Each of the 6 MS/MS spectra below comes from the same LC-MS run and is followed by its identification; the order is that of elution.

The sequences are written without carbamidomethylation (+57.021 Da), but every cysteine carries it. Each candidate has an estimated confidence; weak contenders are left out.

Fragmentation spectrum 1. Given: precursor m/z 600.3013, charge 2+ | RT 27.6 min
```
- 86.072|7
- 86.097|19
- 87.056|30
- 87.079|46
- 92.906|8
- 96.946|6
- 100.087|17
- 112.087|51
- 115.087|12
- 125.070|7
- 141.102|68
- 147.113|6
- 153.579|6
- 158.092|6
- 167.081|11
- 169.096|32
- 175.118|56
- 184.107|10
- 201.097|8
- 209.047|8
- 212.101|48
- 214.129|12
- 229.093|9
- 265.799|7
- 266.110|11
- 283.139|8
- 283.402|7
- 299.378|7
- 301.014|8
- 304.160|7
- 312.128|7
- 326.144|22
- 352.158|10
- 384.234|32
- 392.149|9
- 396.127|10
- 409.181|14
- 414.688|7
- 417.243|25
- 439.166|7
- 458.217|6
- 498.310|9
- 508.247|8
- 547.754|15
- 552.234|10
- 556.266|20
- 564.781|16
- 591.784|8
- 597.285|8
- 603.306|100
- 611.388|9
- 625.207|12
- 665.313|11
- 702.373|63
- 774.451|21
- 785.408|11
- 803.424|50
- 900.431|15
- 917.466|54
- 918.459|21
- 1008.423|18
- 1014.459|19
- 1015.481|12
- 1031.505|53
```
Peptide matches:
1. APNNTVGELER, 99%
Fragment matches:
ion	m/z
imm. L/I	86.097
imm. N	87.056
imm. R-NH3	112.087
a2	141.102
y1-NH3	158.092
b2	169.096
y1	175.118
PN-CO internal	184.107
NN-CO internal	201.097
PN internal	212.101
NN internal	229.093
b3-NH3	266.110
b3	283.139
y2	304.160
PNN internal	326.144
y3	417.243
y10-NH3^2	556.266
y10^2	564.781
precursor-NH3^2	591.784
y5	603.306
y6	702.373
y7-H2O	785.408
y7	803.424
y8-NH3	900.431
y8	917.466
y9	1031.505

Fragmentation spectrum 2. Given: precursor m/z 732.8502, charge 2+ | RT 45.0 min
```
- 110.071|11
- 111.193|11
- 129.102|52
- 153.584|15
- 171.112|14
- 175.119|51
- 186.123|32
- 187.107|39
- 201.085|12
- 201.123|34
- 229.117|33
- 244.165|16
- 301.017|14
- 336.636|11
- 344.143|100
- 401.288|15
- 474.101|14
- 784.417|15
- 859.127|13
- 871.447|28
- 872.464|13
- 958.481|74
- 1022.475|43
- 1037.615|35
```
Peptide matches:
1. LDDVSSNGM[+15.9949]ELIR, 90%
Fragment matches:
ion	m/z
y1	175.119
a2	201.123
b2	229.117
b3	344.143
y3	401.288
y9	1022.475

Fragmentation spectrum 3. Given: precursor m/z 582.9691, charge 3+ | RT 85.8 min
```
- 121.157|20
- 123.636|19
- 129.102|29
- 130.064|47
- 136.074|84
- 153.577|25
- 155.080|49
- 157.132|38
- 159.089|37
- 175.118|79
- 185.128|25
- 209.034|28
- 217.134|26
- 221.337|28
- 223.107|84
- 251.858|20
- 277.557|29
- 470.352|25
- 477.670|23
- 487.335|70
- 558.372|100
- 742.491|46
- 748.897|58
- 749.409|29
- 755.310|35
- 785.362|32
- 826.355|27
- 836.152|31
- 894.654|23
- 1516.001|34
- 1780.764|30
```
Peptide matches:
1. SYPPGMWDAALAALKR, 90%
Fragment matches:
ion	m/z
imm. Y	136.074
PG internal	155.080
AL-CO internal	157.132
imm. W	159.089
y1	175.118
AL internal	185.128
a2	223.107
y4	487.335
y5	558.372
y7	742.491
y14^2	748.897

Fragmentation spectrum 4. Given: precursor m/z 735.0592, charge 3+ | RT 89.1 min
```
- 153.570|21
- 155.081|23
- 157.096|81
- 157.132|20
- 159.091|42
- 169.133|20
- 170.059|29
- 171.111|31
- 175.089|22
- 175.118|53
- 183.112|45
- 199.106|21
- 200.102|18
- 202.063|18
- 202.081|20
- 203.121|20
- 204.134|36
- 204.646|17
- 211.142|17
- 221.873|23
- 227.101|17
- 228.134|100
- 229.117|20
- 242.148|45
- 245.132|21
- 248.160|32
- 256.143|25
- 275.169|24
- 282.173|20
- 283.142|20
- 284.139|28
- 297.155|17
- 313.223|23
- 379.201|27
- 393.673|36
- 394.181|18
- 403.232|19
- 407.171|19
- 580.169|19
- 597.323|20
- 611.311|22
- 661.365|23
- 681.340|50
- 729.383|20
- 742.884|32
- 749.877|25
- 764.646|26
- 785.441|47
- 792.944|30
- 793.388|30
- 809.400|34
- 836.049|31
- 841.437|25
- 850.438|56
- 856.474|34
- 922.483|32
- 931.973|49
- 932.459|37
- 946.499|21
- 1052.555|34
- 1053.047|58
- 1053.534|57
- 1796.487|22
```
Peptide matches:
1. VGALYDLLRPFASHGLNMTK, 90%
Fragment matches:
ion	m/z
b2	157.096
b3	228.134
GAL internal	242.148
y2	248.160
y3	379.201
precursor-NH3^3	729.383
y14^2	792.944
y15-H2O^2	841.437
y15^2	850.438
y16^2	931.973
y19^2	1052.555
y19^2 iso1	1053.047

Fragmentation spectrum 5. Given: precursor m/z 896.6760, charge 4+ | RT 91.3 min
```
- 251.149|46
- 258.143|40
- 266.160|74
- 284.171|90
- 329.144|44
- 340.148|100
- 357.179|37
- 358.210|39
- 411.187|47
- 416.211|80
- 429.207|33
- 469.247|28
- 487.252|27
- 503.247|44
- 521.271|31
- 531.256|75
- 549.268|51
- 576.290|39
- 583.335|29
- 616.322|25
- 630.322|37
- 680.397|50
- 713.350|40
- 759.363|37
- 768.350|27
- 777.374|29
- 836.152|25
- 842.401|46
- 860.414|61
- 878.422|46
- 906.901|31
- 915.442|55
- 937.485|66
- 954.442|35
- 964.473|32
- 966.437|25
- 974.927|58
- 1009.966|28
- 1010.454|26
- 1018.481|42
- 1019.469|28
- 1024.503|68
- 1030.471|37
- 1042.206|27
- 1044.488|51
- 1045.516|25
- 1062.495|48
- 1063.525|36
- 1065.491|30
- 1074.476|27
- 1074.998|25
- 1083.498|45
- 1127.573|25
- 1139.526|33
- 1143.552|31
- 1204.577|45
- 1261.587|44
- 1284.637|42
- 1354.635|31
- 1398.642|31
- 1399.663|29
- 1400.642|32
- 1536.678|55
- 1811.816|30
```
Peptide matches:
1. VGTAGYVETPSPFLEQGLAMHDMQSPEQWIHK, 90%
Fragment matches:
ion	m/z
IH internal	251.149
b3	258.143
y2-H2O	266.160
y2	284.171
PFL internal	358.210
y7^2	469.247
PFLE internal	487.252
a6	521.271
b6-H2O	531.256
b6	549.268
y4	583.335
b7-H2O	630.322
b8-H2O	759.363
y12^2	768.350
b8	777.374
b9-H2O	860.414
b9	878.422
y7	937.485
y16^2	954.442
y17-NH3^2	1009.966
y17^2	1018.481
y8	1024.503
b11-H2O	1044.488
b11	1062.495
y18-NH3^2	1074.476
y19^2	1139.526
y20-NH3^2	1204.577
y21^2	1261.587
y11	1398.642

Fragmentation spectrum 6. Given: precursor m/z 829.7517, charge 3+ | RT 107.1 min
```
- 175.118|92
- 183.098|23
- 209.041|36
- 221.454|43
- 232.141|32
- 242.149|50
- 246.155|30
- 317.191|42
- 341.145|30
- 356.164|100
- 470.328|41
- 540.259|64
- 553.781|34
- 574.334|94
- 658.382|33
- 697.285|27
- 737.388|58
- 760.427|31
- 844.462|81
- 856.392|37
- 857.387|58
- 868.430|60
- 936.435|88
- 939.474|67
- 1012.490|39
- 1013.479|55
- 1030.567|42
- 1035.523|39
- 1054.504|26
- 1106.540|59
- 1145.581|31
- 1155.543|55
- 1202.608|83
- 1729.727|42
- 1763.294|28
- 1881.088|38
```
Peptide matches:
1. LPYAAASFDVALLTDAMYSAIAGR, 90%
Fragment matches:
ion	m/z
y1	175.118
y2	232.141
IAG internal	242.149
y6	574.334
y7	737.388
y8	868.430
b9	936.435
y9	939.474
b10	1035.523
y10	1054.504
b11	1106.540
y11	1155.543

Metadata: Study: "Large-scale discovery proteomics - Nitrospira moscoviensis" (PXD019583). Species of origin: Nitrospira moscoviensis. Sample conditions: run type: fraction series; strain: M-1; genome: NZ_CP011801.1; material: cells; medium: NOB mineral salts medium with nitrite; setting: membrane bioreactor, steady state; extract: soluble protein fraction, high pH reversed-phase fractionated; fraction: high pH fraction 8. Cleaved with trypsin. Run on Q Exactive.